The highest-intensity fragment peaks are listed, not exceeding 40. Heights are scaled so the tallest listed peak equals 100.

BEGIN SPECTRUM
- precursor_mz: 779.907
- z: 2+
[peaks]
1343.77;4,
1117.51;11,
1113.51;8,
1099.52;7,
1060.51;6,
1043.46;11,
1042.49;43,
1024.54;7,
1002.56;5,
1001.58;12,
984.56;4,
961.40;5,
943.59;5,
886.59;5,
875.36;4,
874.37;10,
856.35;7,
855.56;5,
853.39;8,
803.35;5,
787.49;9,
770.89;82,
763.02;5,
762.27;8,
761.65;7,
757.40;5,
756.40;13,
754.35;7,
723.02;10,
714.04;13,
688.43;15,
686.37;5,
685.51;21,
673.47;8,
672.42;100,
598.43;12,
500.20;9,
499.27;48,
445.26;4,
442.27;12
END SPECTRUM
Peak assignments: 770.89 -> precursor-H2O++ | 499.27 -> y5 | 1042.49 -> b11-H2O | 685.51 -> y7 | 756.40 -> y8 | 442.27 -> y4 | 598.43 -> y6 | 1043.46 -> b11-H2O M+1 | 1117.51 -> b12 | 874.37 -> b9 | 500.20 -> y5 M+1 | 1113.51 -> y11 | 1099.52 -> b12-H2O | 856.35 -> b9-H2O | 1060.51 -> b11 | 757.40 -> y8 M+1 | 961.40 -> b10 | 803.35 -> b8 | 855.56 -> y9 | 984.56 -> y10 | 875.36 -> b9 M+1
Best hit: ATSSVEEVASVGPGIR
Reliability: secure
Other possibilities: none close
Molecular formula: C65H111N19O25
Calculated monoisotopic mass: 1557.7999 Da

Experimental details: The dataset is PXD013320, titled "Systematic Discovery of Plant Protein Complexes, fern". The sample analysed here came from Ceratopteris richardii. Conditions of this sample: run type: fraction series; material: frond extract; extract: native extract, size exclusion chromatography. Cleavage enzyme: trypsin. The experiment used Orbitrap Fusion as its mass spectrometer. Fragments were measured at unit resolution, so match them within 0.5 m/z.